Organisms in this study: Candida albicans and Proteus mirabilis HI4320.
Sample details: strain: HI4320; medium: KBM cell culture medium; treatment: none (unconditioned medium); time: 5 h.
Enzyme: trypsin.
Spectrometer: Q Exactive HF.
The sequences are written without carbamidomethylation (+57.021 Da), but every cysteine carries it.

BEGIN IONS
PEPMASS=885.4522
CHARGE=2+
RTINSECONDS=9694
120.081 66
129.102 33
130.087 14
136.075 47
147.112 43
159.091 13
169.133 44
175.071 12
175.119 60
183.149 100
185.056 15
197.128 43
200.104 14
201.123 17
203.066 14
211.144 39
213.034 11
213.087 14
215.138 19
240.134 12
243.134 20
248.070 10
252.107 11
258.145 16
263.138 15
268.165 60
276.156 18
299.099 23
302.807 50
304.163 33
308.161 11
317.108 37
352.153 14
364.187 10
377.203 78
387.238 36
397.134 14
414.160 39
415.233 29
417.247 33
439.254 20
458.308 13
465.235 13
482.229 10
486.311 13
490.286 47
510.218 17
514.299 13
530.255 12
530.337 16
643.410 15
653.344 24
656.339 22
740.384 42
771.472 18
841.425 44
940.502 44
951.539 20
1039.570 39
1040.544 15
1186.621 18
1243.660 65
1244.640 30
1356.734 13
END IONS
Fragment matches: 147.11 y1 +K, 276.16 y2 +E, 377.20 y3 +T, 490.29 y4 +L, 653.34 y5 +Y, 740.38 y6 +S, 841.43 y7 +T, 940.50 y8 +V, 1039.57 y9 +V, 1186.62 y10 +F, 1243.66 y11 +G, 1356.73 y12 +L, 203.07 b2 +DS, 317.11 b3 +N, 414.16 b4 +P, 129.10 y1-H2O, 130.09 y1-NH3, 258.15 y2-H2O, 185.06 b2-H2O, 299.10 b3-H2O, 397.13 b4-NH3, 510.22 b5-NH3, 175.07 a2, 183.15 PL-CO internal, 197.13 LT-H2O internal, 201.12 VT internal, 211.14 PL internal, 215.14 LT internal, 268.17 PLG internal, 304.16 GFV internal, 364.19 SYL internal, 415.23 PLGF internal, 417.25 LGFV internal, 465.24 TSYL internal, 514.30 PLGFV internal, 120.08 F immonium, 136.08 Y immonium
Candidates:
  DSNPLGFVVTSYLTEK (near certain)
Mods: none
Monoisotopic mass: 1768.8883 Da
Matched intensity: 70%
Bond coverage: 14 of 15
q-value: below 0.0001
Source protein: Conjugal transfer protein (pilX8, B1VJ53)
Position in protein: 216-231
Residues whose order the peaks leave open: D1-S2